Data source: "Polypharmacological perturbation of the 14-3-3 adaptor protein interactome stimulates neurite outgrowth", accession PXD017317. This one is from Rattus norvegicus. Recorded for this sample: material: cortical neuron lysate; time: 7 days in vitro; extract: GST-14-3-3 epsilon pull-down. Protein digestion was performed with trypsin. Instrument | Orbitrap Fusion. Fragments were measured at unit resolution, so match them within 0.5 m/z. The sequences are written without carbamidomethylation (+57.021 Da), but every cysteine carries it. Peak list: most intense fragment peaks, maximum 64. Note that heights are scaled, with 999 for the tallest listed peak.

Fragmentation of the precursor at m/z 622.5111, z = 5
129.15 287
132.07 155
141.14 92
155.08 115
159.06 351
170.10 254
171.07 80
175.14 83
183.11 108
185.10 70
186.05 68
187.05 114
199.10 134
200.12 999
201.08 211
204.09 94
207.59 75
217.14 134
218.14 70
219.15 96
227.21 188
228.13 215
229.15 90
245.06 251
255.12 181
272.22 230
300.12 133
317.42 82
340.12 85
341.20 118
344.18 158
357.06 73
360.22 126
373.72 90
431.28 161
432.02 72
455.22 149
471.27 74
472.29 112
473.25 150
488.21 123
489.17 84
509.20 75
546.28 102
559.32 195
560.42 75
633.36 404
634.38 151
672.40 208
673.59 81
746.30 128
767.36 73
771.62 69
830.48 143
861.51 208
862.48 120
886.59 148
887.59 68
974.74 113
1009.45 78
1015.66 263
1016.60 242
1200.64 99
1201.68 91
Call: WINAGHEEEELKPFVEPELDISDQKR
Est. probability: 90%
Competing matches: -
Modifications: none
Theoretical neutral mass: 3107.5200 Da
Precursor mass error: -0.3 ppm
Share of listed intensity explained: 28%
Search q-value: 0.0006
Taxon: Rattus norvegicus
Precursor neutral mass: 3107.519 Da
Order not fixed by the main ion series: W1-I2, N3-H6, E7-P13, F14-E16, P17-E18, Q24-K25
Ions assigned:
mz,ion
159.06,imm. W
175.14,y1
272.22,a2
300.12,b2
317.42,y5++
340.12,b6++
373.72,y6++
431.28,y3
546.28,y4
633.36,y5
634.38,y5 isotope
746.30,y6
767.36,b13++
861.51,y7
862.48,y7 isotope
974.74,y8
1200.64,y10
1201.68,y10 isotope